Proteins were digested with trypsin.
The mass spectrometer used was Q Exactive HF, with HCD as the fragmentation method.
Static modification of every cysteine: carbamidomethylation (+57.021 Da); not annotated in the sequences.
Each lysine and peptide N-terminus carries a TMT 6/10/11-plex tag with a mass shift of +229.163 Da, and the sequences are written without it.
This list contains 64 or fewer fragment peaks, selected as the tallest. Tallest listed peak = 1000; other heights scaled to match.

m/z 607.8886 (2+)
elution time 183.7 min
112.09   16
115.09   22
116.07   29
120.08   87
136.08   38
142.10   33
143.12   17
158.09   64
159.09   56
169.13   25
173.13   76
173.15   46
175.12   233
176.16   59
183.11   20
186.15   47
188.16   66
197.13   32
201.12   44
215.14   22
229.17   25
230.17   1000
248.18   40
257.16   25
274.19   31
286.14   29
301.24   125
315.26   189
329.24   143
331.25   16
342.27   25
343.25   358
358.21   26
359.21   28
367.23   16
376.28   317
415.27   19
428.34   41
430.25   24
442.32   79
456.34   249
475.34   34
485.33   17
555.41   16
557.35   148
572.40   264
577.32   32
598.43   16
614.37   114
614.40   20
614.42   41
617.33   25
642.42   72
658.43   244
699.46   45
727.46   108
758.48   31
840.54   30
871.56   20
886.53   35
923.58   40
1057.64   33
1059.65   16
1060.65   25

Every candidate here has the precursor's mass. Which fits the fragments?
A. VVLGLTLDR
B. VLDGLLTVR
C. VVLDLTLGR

Answer: B
Looking at matched b and y ions, we get 3 for A, 10 for B and 3 for C.

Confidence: almost certain, 99%
Assignments:
175.12	y1 +R
274.19	y2 +V
658.43	y6
886.53	y8 +LD
329.24	b1 +V
442.32	b2 +L
557.35	b3 +D
614.37	b4 +G
727.46	b5 +L
840.54	b6 +L
158.09	y1-NH3
257.16	y2-NH3
358.21	y3-NH3
923.58	b7-H2O
301.24	a1
699.46	a5
286.14	int(LDG)
112.09	R-NH3 immonium
230.17	cleaved tag